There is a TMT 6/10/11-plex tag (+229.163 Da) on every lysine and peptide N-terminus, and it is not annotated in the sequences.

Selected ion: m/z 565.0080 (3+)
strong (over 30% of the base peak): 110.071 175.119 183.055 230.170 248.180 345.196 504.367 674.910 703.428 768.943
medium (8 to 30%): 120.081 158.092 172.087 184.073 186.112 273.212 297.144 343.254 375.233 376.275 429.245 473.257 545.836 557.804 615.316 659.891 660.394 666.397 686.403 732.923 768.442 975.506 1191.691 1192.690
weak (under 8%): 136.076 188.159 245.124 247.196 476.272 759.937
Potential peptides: {"N[Deamidated]QIFKVEISR": 0.99}
PTMs: deamidation on N1
Molecular formula: C71[13C]8H131N17[15N]2O21
Calculated mass: 1691.9976 Da
Share of listed intensity explained: 36%
Bonds covered: 5 of 9
From protein: Endoplasmin, putative (PF3D7_1222300, Q8I0V4)
Location: 649-658
Species: Plasmodium falciparum
Matched peaks: 345.20: b1, 230.17: intact tag, 674.91: y9++, 175.12: y1, 660.39: b7++ isotope, 659.89: b7++, 545.84: b5++, 120.08: immonium F, 375.23: y3, 473.26: b2, 666.40: y9-NH3++, 158.09: y1-NH3, 245.12: y2-NH3

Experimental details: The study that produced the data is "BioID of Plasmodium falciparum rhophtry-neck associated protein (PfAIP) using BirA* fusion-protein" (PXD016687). The analysed material came from Plasmodium falciparum. Protease for the digest: trypsin.